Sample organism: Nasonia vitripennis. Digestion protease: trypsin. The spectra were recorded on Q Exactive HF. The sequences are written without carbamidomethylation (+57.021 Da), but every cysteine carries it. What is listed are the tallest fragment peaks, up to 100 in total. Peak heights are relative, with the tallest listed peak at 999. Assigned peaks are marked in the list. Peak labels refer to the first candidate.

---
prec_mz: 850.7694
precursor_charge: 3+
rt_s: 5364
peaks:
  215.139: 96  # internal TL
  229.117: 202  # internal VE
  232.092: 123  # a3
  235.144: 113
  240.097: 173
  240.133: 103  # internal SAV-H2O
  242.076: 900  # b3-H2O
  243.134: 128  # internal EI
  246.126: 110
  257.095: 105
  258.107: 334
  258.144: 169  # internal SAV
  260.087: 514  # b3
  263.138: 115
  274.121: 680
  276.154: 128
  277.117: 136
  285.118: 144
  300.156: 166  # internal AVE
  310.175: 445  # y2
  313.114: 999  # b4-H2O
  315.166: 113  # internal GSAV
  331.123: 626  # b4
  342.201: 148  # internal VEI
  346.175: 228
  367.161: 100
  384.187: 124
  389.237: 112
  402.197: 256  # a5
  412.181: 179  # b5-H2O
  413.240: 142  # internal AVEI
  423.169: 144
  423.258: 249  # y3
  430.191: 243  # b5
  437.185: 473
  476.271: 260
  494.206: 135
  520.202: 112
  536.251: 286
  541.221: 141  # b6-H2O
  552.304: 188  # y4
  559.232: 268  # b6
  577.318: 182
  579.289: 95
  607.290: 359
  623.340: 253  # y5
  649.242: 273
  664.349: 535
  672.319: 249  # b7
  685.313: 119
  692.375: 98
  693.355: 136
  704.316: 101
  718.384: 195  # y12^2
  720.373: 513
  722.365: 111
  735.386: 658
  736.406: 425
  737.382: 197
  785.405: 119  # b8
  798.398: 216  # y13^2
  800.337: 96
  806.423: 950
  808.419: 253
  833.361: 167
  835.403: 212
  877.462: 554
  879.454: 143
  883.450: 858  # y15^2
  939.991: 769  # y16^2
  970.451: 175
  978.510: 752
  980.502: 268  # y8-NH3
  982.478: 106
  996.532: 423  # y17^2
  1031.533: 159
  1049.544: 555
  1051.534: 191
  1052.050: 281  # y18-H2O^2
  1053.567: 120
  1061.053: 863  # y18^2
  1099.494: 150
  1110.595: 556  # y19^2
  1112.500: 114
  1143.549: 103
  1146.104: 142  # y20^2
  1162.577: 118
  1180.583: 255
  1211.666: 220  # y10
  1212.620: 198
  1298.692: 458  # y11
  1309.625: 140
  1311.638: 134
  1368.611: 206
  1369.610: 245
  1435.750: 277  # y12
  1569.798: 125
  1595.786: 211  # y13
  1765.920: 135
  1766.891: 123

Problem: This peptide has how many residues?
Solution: The peptide is 23 residues long.

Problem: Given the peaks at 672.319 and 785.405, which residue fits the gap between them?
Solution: That is a gap of 113.086, so it matches leucine or isoleucine (L/I) (residue mass 113.084).

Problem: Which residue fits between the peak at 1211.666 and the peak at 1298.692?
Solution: The separation is 87.026, consistent with serine (S) at residue mass 87.032.

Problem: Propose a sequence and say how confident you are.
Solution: DGSAVEIIGLCHSTLNFLAELYK
Posterior probability: 0.99
Alternatives: none close
Likely interfering peptide: LCYVALDFEQEMATAAASTSLEK, charge 3, m/z 850.07; its peaks: b2 274.121, y2 276.154, y3 389.237, b3 437.185, y4 476.271, b4 536.251, y5 577.318, b5 607.290, y6 664.349, b6 720.373, y7 735.386, y8 806.423, b7 835.403, y9 877.462, y10 978.510, y11 1049.544, y12 1180.583, y13 1309.625, b11 1368.611